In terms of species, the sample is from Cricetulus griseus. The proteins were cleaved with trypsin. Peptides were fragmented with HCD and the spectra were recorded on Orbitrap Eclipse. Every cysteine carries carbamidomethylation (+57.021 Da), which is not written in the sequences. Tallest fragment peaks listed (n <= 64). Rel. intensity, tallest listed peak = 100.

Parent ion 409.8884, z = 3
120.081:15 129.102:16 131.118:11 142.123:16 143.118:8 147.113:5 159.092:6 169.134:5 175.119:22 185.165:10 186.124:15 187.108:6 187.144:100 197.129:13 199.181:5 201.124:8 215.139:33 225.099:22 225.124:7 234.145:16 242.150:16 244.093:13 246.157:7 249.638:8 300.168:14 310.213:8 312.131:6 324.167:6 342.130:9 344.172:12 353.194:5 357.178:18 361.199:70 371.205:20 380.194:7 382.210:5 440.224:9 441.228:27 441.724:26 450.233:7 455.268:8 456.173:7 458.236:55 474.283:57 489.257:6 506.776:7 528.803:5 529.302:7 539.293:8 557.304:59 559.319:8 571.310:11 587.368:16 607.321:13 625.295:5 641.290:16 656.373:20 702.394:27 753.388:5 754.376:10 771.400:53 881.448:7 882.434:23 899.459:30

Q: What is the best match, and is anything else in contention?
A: GKNPEDLIWR
Confidence: 99%

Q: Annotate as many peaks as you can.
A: y1 at 175.12; y2 at 361.20; y3 at 474.28; y4 at 587.37; y5 at 702.39; b2 at 186.12; b3 at 300.17; b6 at 641.29; b7 at 754.38; y2-NH3 at 344.17; b4-NH3 at 380.19; int. PED at 342.13; int. NPED at 456.17; imm. W at 159.09
Likely co-fragmented peptide: ITLQDVVSHSK/3 at m/z 409.56, with y1 at 147.11; b2 at 215.14; y2 at 234.15; y3 at 371.21; y4 at 458.24; y5 at 557.30; b5 at 571.31; y6 at 656.37; y7 at 771.40; y8 at 899.46